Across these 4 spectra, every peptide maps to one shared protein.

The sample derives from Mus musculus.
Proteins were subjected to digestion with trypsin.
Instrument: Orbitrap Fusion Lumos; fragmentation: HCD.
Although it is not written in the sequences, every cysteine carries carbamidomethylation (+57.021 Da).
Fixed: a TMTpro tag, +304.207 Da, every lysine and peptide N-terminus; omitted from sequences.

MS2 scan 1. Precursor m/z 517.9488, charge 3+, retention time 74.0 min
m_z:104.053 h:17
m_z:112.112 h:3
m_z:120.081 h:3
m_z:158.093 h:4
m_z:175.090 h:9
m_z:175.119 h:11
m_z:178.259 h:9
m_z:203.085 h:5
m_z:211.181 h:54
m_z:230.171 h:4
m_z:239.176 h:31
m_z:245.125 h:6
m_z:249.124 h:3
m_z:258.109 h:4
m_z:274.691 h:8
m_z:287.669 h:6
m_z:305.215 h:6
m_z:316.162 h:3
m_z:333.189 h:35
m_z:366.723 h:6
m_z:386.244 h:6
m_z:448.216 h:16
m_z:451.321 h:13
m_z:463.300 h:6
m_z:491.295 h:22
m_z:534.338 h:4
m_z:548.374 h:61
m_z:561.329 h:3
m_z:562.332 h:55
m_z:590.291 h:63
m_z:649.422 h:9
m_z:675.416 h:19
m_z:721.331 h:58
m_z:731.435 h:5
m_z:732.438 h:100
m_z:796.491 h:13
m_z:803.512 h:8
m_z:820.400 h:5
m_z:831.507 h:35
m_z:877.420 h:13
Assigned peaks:
175.119  y1 +R
333.189  y3 +AS
448.216  y4 +D
590.291  y6 +AA
721.331  y7 +M
820.400  y8 +V
877.420  y9 +G
491.295  b1 +W
562.332  b2 +A
675.416  b3 +L
732.438  b4 +G
831.507  b5 +V
158.093  y1-NH3
245.125  y2-NH3
316.162  y3-NH3
463.300  a1
534.338  a2
803.512  a5
175.090  int. MA-CO
203.085  int. MA
258.109  int. AAD
104.053  Imm-M
305.215  tag ion
Candidates:
- WALGVMAADASR | 99%

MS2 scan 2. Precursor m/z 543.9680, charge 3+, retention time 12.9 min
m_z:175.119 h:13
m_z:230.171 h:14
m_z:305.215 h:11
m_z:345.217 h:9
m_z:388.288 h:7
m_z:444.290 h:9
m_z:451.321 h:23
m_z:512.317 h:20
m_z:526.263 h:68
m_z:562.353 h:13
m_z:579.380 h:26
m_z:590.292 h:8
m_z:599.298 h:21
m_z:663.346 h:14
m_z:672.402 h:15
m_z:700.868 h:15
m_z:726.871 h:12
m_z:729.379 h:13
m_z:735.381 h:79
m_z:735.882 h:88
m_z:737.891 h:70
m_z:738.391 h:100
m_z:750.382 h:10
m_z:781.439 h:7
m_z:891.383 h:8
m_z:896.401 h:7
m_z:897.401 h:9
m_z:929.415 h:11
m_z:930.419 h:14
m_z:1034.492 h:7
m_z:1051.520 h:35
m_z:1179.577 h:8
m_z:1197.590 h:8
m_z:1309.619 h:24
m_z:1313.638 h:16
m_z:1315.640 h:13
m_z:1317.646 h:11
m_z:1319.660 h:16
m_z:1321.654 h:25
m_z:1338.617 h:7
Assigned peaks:
451.321  y1 +K
579.380  y2 +Q
781.439  y4 +SD
345.217  b3^2 +RVE
1051.520  b6 +CSD
526.263  b6^2
1179.577  b7 +Q
590.292  b7^2
562.353  y2-NH3
672.402  b3-NH3
1034.492  b6-NH3
305.215  tag ion
Candidates:
- RVECSDQK | 99%

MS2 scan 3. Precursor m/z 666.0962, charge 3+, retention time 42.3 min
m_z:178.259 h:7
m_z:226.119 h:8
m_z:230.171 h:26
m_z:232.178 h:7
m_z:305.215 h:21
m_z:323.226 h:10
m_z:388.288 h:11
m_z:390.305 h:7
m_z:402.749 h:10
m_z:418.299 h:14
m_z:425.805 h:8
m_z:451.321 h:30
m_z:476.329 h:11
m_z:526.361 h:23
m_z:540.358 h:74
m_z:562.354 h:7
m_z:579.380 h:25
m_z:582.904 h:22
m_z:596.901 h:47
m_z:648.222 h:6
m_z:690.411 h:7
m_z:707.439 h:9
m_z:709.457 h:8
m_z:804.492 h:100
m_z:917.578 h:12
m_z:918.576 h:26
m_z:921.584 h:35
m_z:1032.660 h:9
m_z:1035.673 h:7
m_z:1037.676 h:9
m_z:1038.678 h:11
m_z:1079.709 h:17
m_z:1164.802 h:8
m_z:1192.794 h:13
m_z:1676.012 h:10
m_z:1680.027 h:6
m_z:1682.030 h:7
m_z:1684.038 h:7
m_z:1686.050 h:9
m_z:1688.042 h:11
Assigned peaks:
451.321  y1 +K
579.380  y2 +Q
707.439  y3 +Q
804.492  y4 +P
402.749  y4^2
917.578  y5 +L
418.299  b1 +L
425.805  b2^2 +K
476.329  b3^2 +T
1079.709  b4 +Q
540.358  b4^2
1192.794  b5 +L
596.901  b5^2
709.457  b7^2 +PQ
562.354  y2-NH3
690.411  y3-NH3
390.305  a1
1164.802  a5
226.119  int. PQ
305.215  tag ion
Candidates:
- LKTQLPQQK | 99%

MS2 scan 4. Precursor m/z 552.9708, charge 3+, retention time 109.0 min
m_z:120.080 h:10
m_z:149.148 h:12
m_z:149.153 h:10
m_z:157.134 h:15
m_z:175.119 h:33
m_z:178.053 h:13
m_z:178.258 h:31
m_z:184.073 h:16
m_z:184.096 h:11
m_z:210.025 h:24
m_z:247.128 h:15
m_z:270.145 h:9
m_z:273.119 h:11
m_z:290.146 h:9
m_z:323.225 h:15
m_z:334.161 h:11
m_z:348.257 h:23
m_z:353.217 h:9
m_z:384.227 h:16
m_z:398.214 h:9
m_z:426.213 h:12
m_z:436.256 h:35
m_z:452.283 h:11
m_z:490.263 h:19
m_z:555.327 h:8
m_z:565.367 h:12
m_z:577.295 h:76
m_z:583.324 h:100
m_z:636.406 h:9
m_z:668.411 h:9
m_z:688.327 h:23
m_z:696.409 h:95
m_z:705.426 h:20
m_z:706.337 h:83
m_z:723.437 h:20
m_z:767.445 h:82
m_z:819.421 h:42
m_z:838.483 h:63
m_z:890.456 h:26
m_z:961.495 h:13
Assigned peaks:
175.119  y1 +R
290.146  y2 +D
490.263  y4 +SL
577.295  y5 +S
706.337  y6 +E
819.421  y7 +L
890.456  y8 +A
961.495  y9 +A
436.256  b1 +M
583.324  b2 +F
696.409  b3 +L
767.445  b4 +A
838.483  b5 +A
273.119  y2-NH3
688.327  y6-H2O
555.327  a2
668.411  a3
120.080  Imm-F
Candidates:
- MFLAALESSLDR | 99%

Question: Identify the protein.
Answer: Tripartite motif-containing protein 72 (Trim72, Q1XH17).

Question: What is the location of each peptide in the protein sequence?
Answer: LKTQLPQQK (129-137), MFLAALESSLDR (181-192), RVECSDQK (310-317), WALGVMAADASR (357-368).

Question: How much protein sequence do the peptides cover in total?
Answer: Of the 477 residues in the protein, the peptides cover 41, or 9%.